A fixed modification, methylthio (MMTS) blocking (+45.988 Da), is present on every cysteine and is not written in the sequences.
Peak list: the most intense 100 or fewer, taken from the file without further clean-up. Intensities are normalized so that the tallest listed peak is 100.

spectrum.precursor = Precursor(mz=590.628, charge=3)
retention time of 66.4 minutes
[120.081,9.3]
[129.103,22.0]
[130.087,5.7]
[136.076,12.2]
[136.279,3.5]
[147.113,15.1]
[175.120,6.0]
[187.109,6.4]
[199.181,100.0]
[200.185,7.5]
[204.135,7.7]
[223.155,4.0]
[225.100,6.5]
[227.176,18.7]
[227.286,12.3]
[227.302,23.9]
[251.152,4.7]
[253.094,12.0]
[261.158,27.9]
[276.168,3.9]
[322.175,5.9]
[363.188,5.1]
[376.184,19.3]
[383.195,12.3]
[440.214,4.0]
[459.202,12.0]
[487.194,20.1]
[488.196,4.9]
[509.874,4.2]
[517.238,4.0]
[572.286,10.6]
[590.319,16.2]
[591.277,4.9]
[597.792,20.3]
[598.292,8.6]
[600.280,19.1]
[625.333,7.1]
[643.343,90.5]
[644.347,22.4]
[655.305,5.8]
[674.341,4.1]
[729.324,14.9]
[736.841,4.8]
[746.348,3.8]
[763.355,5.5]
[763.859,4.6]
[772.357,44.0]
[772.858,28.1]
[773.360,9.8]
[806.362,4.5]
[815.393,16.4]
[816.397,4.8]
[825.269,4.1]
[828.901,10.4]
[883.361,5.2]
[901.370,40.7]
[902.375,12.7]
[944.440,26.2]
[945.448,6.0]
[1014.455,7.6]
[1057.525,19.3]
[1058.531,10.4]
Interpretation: LIAYDHLEGDPGLDGGK (prob. 99%)
PTMs: none | Chemical formula: C78H120N20O27 | Calculated monoisotopic mass: 1768.8632 Da | Share of listed intensity explained: 74% | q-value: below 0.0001 | Precursor neutral mass: 1768.862 Da
Fragment matches:
* 129.103 = y1-H2O
* 130.087 = y1-NH3
* 136.076 = Y immonium
* 147.113 = y1
* 187.109 = y2-NH3
* 199.181 = a2
* 200.185 = a2 isotope
* 204.135 = y2
* 223.155 = internal HL-CO
* 225.100 = internal DH-CO
* 227.176 = b2
* 251.152 = internal HL
* 253.094 = internal DH
* 261.158 = y3
* 322.175 = y7++
* 376.184 = y4
* 383.195 = internal DPGL
* 440.214 = internal PGLDG
* 487.194 = internal AYDH
* 488.196 = internal AYDH isotope
* 597.792 = y12++
* 598.292 = y12++ isotope
* 625.333 = y7-H2O
* 643.343 = y7
* 644.347 = y7 isotope
* 655.305 = y13++
* 736.841 = y14++
* 763.355 = y15-H2O++
* 763.859 = y15-H2O++ isotope
* 772.357 = y15++
* 772.858 = y15++ isotope
* 773.360 = y15++ 2nd isotope
* 815.393 = y9
* 816.397 = y9 isotope
* 828.901 = y16++
* 944.440 = y10
* 945.448 = y10 isotope
* 1057.525 = y11
* 1058.531 = y11 isotope

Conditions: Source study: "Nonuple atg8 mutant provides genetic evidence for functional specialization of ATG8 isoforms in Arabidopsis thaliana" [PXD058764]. Taxon: Arabidopsis thaliana. Sample details: strain: Col-0; material: seedlings, 7-day-old; extract: streptavidin pull-down of biotinylated proteins, on-bead trypsin digest. The enzyme used for digestion was trypsin. Acquisition details: instrument Orbitrap Exploris 480, fragmentation HCD.